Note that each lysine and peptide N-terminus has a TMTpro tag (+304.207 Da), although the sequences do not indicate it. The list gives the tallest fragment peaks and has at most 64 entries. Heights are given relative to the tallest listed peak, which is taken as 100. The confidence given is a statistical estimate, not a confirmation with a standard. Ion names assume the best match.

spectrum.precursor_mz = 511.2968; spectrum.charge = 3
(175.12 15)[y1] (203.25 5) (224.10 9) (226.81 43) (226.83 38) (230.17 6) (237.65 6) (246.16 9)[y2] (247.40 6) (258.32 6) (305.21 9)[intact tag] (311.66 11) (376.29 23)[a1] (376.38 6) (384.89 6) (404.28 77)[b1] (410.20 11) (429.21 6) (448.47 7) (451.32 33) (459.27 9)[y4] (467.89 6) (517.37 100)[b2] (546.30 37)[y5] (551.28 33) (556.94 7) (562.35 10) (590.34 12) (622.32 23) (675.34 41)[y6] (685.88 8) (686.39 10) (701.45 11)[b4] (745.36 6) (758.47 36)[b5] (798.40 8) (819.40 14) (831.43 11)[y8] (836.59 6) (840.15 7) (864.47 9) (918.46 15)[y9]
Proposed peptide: VLPSGVESNVAR, probability 99%
PTMs: only the fixed ones
Formula: C60[13C]7H115N17[15N]2O21
Bond coverage: 10 of 11
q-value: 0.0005
Neutral mass: 1530.869 Da

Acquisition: Enzymatic digestion was performed using trypsin. Acquired on Orbitrap Fusion Lumos.